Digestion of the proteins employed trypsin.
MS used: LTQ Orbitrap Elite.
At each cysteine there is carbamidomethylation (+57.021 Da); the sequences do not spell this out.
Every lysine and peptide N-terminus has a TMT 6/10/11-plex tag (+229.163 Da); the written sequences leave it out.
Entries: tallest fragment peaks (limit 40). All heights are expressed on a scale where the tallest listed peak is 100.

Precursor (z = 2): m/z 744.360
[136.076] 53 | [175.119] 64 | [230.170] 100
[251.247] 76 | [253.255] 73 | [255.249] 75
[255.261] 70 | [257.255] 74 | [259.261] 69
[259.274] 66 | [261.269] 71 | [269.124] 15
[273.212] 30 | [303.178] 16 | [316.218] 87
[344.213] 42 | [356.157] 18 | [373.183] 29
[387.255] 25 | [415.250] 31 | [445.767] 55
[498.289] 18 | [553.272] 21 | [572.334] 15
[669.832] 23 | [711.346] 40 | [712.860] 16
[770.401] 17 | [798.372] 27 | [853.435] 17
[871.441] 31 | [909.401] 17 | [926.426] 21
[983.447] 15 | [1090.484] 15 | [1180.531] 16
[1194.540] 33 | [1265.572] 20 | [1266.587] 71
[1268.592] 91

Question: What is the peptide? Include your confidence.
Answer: NAM[+15.9949]QSGTYSQR
P(correct): 0.99

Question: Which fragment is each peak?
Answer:
175.119  y1
303.178  y2
553.272  y4
711.346  y6
798.372  y7
926.426  y8
344.213  b1
415.250  b2
373.183  y3-NH3
909.401  y8-NH3
498.289  b3-CH4SO
770.401  b6-CH4SO
316.218  a1
387.255  a2
136.076  immonium Y
230.170  tag ion